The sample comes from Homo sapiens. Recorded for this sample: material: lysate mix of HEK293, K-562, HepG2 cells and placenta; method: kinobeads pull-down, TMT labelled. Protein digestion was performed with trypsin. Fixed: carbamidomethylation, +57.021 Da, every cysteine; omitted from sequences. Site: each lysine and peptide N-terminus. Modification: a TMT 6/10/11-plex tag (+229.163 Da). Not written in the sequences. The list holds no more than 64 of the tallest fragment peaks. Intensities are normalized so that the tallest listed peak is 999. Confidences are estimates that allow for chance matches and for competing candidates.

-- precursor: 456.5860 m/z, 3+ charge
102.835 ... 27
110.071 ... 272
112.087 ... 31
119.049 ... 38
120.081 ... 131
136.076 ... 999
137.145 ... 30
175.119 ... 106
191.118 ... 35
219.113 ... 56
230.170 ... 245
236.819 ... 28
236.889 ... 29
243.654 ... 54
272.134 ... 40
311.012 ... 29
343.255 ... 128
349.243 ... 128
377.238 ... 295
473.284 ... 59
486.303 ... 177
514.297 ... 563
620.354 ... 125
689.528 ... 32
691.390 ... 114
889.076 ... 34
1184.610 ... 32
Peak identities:
  175.12 y1 +R
  473.28 y4 +ALN
  620.35 y5 +F
  691.39 y6 +A
  377.24 b1 +F
  514.30 b2 +H
  272.13 y2-NH3
  349.24 a1
  486.30 a2
  191.12 int(AF-CO)
  219.11 int(AF)
  110.07 H immonium
  112.09 R-NH3 immonium
  120.08 F immonium
  136.08 Y immonium
  230.17 cleaved tag
Ranked matches:
1. FHYAFALNR, probability 99%
Modified residues: only the fixed ones; Chemical formula: C63[13C]4H95N16[15N]O14; Calculated mass: 1366.7349 Da; Matched intensity: 88%; Bonds covered: 6 of 8; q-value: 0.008; Precursor neutral mass: 1366.736 Da; Residues whose order the peaks leave open: A6-N8